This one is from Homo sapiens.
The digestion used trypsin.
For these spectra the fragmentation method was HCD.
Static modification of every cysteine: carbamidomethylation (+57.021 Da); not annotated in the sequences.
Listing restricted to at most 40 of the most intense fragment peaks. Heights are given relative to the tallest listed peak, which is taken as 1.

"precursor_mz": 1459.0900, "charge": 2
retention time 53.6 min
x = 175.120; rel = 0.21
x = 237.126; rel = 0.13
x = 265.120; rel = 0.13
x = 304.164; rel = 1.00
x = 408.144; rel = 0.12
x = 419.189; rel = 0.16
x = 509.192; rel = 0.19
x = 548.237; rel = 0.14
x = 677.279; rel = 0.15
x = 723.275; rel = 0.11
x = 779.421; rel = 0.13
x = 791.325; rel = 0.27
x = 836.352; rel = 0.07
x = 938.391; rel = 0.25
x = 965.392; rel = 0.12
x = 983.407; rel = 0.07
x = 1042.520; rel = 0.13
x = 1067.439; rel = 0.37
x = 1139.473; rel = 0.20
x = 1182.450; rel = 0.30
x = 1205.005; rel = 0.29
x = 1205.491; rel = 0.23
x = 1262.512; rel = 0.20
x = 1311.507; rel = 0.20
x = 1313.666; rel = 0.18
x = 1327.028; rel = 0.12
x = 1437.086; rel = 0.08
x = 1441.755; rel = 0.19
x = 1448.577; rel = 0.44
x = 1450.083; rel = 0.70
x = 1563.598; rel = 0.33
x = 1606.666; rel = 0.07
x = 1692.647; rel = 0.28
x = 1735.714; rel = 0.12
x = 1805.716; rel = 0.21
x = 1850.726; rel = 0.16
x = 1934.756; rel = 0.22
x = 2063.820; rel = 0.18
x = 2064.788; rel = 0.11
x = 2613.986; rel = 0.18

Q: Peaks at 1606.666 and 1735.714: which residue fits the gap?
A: Gap: 129.048 | Match: glutamate (E) | Residue mass: 129.043

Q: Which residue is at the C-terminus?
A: Arginine [R].

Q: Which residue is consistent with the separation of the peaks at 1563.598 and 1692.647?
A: The residue mass of glutamate (E) is 129.043, which matches the gap of 129.049.

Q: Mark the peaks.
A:
| m/z | ion |
|---|---|
| 175.120 | y1 |
| 304.164 | y2 |
| 419.189 | y3 |
| 548.237 | y4 |
| 677.279 | y5 |
| 791.325 | y6 |
| 938.391 | y7 |
| 1067.439 | y8 |
| 1182.450 | y9 |
| 1311.507 | y10 |
| 1448.577 | y11 |
| 1563.598 | y12 |
| 1692.647 | y13 |
| 1805.716 | y14 |
| 1934.756 | y15 |
| 2063.820 | y16 |
| 1139.473 | y18^2 |
| 1205.005 | y19^2 |
| 1262.512 | y20^2 |
| 1327.028 | y21^2 |
| 265.120 | b2 |
| 509.192 | b4 |
| 983.407 | b8 |
| 1606.666 | b13 |
| 1735.714 | b14 |
| 1850.726 | b15 |
| 2613.986 | b21 |
| 723.275 | b6-H2O |
| 836.352 | b7-H2O |
| 965.392 | b8-H2O |
| 237.126 | a2 |
| 1450.083 | precursor-H2O^2 |
| 408.144 | int. YED |

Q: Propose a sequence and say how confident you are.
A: TYEDMTLEELEDHEDEFNEEDER (very strong)